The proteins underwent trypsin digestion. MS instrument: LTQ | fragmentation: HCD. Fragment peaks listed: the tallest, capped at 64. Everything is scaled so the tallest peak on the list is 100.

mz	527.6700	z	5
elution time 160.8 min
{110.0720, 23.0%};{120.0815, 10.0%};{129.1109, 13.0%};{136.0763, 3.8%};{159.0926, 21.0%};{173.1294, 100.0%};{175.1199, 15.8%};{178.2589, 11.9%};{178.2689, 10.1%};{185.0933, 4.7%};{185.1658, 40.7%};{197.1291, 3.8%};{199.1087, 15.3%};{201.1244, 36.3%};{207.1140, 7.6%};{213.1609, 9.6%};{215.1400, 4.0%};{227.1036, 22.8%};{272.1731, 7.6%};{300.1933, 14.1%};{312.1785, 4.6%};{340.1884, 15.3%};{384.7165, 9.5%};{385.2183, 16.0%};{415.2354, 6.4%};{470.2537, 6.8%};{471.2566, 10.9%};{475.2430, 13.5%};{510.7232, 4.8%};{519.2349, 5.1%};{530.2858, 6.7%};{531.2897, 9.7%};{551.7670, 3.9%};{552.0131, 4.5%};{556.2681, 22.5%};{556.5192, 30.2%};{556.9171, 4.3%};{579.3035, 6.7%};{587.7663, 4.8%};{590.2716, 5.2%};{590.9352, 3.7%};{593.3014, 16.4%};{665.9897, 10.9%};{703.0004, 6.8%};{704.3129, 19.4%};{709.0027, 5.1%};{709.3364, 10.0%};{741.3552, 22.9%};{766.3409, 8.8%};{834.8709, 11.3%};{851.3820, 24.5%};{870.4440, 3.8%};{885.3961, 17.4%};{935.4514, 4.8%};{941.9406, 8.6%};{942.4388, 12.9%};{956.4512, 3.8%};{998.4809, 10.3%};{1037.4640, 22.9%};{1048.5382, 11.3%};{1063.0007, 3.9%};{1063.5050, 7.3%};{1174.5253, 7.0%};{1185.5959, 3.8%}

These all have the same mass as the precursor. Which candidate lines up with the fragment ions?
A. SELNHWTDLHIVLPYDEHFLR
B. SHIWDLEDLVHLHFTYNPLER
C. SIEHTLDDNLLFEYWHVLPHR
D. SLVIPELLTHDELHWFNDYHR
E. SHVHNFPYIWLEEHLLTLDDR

D fits best.

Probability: 99%
Fragment assignments: Imm-H (110.0720), Imm-F (120.0815), Imm-Y (136.0763), Imm-W (159.0926), a2 (173.1294), y1 (175.1199), internal LV-CO (185.1658), internal LT-H2O (197.1291), internal PE-CO (199.1087), b2 (201.1244), internal LV (213.1609), internal LT (215.1400), internal PE (227.1036), b3 (300.1933), y2 (312.1785), internal IPE (340.1884), y3 (475.2430), y7-NH3(2+) (510.7232), y7(2+) (519.2349), y12(3+) (556.9171), y8(2+) (587.7663), y4 (590.2716), y15(3+) (665.9897), y5 (704.3129), y16(3+) (709.0027), y16(3+) M+1 (709.3364), y17(3+) (741.3552), y11(2+) (766.3409), y12(2+) (834.8709), y6 (851.3820), y13(2+) (885.3961), y14(2+) (941.9406), y14(2+) M+1 (942.4388), y15(2+) (998.4809), y7 (1037.4640), y16(2+) (1063.0007), y16(2+) M+1 (1063.5050), y8 (1174.5253)